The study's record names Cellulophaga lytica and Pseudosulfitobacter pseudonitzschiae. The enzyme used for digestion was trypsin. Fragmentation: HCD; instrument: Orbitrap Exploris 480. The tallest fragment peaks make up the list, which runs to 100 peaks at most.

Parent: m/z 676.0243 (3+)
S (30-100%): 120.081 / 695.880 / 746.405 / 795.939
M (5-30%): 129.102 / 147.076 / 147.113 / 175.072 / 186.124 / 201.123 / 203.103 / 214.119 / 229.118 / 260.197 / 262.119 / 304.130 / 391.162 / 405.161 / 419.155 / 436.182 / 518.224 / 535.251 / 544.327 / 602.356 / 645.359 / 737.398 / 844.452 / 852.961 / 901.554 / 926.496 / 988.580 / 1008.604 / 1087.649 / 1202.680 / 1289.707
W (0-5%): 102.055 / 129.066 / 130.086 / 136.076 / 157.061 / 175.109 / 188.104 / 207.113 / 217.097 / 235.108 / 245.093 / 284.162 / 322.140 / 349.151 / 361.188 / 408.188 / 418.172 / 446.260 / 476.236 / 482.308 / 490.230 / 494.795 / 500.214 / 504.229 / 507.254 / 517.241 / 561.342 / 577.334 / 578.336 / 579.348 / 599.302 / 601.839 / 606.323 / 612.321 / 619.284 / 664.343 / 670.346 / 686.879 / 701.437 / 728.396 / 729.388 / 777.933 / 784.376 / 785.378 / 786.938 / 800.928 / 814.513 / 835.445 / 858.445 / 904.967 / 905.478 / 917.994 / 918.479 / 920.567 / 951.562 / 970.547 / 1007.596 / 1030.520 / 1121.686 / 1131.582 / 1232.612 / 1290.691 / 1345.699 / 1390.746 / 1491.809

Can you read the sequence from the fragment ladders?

Converting the precursor at m/z 676.0243 (3+) to neutral mass gives 2025.051 Da.

From the C-terminus, the y series, with water plus one proton (19.018) as its origin:
y1 147.113: +128.095 = K
y2 260.197: +113.084 = L/I
y? 446.260: +186.063 = possibly W, or A + D, or E + G (order not shown)
y? 701.437: +255.177 = possibly R + V (order not shown)
y? 814.513: +113.076 = L/I
y? 901.554: +87.041 = S
y? 988.580: +87.026 = S
y? 1087.649: +99.069 = V
y? 1202.680: +115.031 = D
y? 1289.707: +87.027 = S
y? 1390.746: +101.039 = T
y? 1491.809: +101.063 = T
Remainder from the last y ion to MH+: 534.25 = an open gap

b ladder from the N-terminus, baseline proton = 1.007:
b2 175.072: +174.065 = possibly A + C, or S + S (order not shown)
b3 322.140: +147.068 = F
b4 436.182: +114.042 = N
b5 535.251: +99.069 = V

Combined: <174.065>FNVTTSDVSSL<255.177><186.063>LK. These steps give only the mass of each gap. L = Leu or Ile.

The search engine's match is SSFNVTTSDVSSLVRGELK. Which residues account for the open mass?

174.065 Da is SS, whose residues add up to 174.064.
255.177 Da is VR, whose residues add up to 255.170.
186.063 Da is GE, whose residues add up to 186.064.
Peptide mass: 2025.038 Da (calculated).

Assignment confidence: 0.99
Assignments:
y14^2: 746.405
imm. F: 120.081
y13^2: 695.880
y15^2: 795.939
y16^2: 852.961
y9: 988.580
internal FN: 262.119
y12^2: 645.359
b3-H2O: 304.130
y2: 260.197
y12: 1289.707
b4: 436.182
b5: 535.251
y8: 901.554
y17^2: 926.496
b2: 175.072
a2: 147.076
y10^2: 544.327
y1: 147.113
y16-NH3^2: 844.452
internal NV-CO: 186.124
y10: 1087.649
internal VT: 201.123
y14-H2O^2: 737.398
y1-H2O: 129.102
internal TTSD: 405.161
b5-NH3: 518.224
internal TT: 203.103
y11: 1202.680
internal NV: 214.119
b4-NH3: 419.155
y6: 701.437
y13: 1390.746
precursor-NH3^3: 670.346
internal SF-CO: 207.113
y14: 1491.809
y1-NH3: 130.086
y15-H2O^2: 786.938
y11^2: 601.839
internal SFN: 349.151
y7: 814.513
internal FNV: 361.188
a5: 507.254
b3: 322.140
y4: 446.260
internal TT-CO: 175.109
internal SF-H2O: 217.097
b4-H2O: 418.172
y13-H2O^2: 686.879
y9^2: 494.795
imm. E: 102.055
b2-H2O: 157.061
internal SF: 235.108
a4: 408.188
b5-H2O: 517.241